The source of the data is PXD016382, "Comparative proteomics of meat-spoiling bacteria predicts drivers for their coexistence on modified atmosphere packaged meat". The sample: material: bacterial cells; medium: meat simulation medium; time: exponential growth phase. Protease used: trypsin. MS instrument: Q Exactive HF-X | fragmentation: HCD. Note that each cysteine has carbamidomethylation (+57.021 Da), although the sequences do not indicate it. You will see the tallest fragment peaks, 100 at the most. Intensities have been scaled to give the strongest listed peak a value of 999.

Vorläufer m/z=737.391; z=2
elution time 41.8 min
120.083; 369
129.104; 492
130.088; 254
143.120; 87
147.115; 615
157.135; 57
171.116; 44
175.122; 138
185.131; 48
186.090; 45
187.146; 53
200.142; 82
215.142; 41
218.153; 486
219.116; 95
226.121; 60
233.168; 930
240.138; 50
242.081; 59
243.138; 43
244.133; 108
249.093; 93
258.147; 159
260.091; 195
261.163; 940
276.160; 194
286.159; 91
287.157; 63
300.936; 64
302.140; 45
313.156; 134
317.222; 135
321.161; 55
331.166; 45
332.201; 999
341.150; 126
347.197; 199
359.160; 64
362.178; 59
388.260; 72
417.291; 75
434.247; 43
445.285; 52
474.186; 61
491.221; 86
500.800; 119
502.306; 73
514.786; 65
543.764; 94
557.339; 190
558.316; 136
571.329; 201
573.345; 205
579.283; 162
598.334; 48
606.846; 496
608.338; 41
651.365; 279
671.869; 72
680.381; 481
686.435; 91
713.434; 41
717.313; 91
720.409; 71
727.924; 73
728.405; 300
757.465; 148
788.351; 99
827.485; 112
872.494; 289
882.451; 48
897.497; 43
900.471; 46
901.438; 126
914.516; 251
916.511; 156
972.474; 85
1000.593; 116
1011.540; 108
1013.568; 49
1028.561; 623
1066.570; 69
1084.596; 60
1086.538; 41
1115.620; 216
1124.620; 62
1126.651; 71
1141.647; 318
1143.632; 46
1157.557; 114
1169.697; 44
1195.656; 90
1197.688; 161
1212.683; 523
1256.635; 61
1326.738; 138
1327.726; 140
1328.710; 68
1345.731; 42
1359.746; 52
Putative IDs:
1. GDSVDKDAIANAVAK	firm, 99%
Modifications: none; Formula: C61H104N18O24; Explained intensity: 32%; Bonds covered: 13 of 14; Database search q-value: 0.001; Protein's organism: Carnobacterium maltaromaticum
Identified fragments: y1 = 147.115, y2 = 218.153, y3 = 317.222, y4 = 388.260, y5 = 502.306, y6 = 573.345, y7 = 686.435, y8 = 757.465, y9 = 872.494, y10 = 1000.593, y10(2+) = 500.800, y11 = 1115.620, y11(2+) = 558.316, y13(2+) = 651.365, b3 = 260.091, b4 = 359.160, b5 = 474.186, b7 = 717.313, b8 = 788.351, b9 = 901.438, b10 = 972.474, b11(2+) = 543.764, b12 = 1157.557, b12(2+) = 579.283, b13 = 1256.635, y1-H2O = 129.104, y1-NH3 = 130.088, y2-H2O = 200.142, b3-H2O = 242.081, b4-H2O = 341.150, a4 = 331.166, internal DSV = 302.140